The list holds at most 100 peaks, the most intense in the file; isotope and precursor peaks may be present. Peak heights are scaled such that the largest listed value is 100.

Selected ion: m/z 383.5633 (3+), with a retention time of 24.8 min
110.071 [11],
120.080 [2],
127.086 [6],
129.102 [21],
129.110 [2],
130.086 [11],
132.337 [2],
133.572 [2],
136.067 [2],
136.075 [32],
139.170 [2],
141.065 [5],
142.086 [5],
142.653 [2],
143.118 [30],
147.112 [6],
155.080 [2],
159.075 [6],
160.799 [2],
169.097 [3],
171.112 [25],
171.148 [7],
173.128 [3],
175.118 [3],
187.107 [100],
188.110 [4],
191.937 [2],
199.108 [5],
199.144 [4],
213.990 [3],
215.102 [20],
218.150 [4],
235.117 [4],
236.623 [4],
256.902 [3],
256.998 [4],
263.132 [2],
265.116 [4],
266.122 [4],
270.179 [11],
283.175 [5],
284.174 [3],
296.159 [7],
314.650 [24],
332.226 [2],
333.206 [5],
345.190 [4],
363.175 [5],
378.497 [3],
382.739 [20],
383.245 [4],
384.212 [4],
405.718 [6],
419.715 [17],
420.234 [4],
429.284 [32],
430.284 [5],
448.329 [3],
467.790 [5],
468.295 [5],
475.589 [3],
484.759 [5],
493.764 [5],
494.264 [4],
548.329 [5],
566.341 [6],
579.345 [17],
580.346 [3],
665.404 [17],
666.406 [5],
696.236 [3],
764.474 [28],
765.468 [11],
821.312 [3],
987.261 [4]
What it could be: {"DVAVVVHPGKK": 0.99}
Modifications: none
Chemical formula: C52H89N15O14
Monoisotopic mass: 1147.6713 Da
Mass error: -2.8 ppm
Intensity explained: 58%
Cleavages seen: 7 of 10
Measured neutral mass: 1147.668 Da
Annotation: a2 187.11; y4 429.28; internal-VA-CO 143.12; y7 764.47; internal-VA 171.11; y1-H2O 129.10; b2 215.10; y6 665.40; internal-VAV 270.18; immonium H 110.07; y1-NH3 130.09; internal-VV-CO 171.15; internal-PG-CO 127.09; y5 566.34; y1 147.11; y9++ isotope 468.30; y6++ 333.21; y4 isotope 430.28; y6 isotope 666.41; internal-PGK 283.18; y9++ 467.79; internal-HPGK 420.23; a2 isotope 188.11; internal-VV 199.14; internal-HP 235.12; y3 332.23; internal-PG 155.08

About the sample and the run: Taxon: Homo sapiens. Precursor fragmentation: HCD.